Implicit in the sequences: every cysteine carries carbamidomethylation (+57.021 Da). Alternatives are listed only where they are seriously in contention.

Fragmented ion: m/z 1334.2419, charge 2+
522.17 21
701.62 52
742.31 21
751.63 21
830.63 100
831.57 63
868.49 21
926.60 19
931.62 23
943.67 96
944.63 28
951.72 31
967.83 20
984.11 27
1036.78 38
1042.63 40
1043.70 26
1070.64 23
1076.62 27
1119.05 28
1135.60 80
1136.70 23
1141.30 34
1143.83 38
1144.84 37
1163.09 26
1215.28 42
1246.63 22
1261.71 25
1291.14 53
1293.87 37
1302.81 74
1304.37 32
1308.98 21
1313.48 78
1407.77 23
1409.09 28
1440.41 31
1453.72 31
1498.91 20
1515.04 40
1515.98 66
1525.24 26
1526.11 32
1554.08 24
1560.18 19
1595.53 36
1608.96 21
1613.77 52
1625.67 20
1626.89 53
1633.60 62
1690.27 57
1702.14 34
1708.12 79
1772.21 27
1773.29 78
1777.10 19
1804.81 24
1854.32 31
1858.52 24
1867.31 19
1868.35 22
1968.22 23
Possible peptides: {"ALNIEEIIASVK(carb)EATVLELNDLVK": "40%", "something else": "60%"}
Precursor neutral mass: 2666.469 Da
Marked peaks:
522.17 21 ?
701.62 52 y6
742.31 21 ?
751.63 21 ?
830.63 100 y7
831.57 63 y7 iso1
868.49 21 a8
926.60 19 y8-NH3
931.62 23 ?
943.67 96 y8
944.63 28 y8 iso1
951.72 31 ?
967.83 20 b9
984.11 27 b18²⁺
1036.78 38 b10-H2O
1042.63 40 y9
1043.70 26 y9 iso1
1070.64 23 ?
1076.62 27 ?
1119.05 28 ?
1135.60 80 ?
1136.70 23 ?
1141.30 34 ?
1143.83 38 y10
1144.84 37 ?
1163.09 26 ?
1215.28 42 ?
1246.63 22 ?
1261.71 25 ?
1291.14 53 ?
1293.87 37 ?
1302.81 74 ?
1304.37 32 ?
1308.98 21 ?
1313.48 78 ?
1407.77 23 ?
1409.09 28 ?
1440.41 31 ?
1453.72 31 b13
1498.91 20 ?
1515.04 40 y13
1515.98 66 ?
1525.24 26 ?
1526.11 32 ?
1554.08 24 ?
1560.18 19 ?
1595.53 36 ?
1608.96 21 b15-NH3
1613.77 52 y14
1625.67 20 ?
1626.89 53 ?
1633.60 62 ?
1690.27 57 ?
1702.14 34 ?
1708.12 79 ?
1772.21 27 y16
1773.29 78 ?
1777.10 19 ?
1804.81 24 ?
1854.32 31 ?
1858.52 24 ?
1867.31 19 y17-H2O
1868.35 22 y17-H2O iso1
1968.22 23 ?

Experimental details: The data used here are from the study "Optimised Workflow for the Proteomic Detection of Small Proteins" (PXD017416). The sample was obtained from Bacillus subtilis subsp. subtilis str. 168. Recorded for this sample: strain: 168 trp+; material: cells; extract: Lys-C digest; method: LTQ Orbitrap Elite, CID. Fragmented by CID. Fragments were measured at unit resolution, so match them within 0.5 m/z.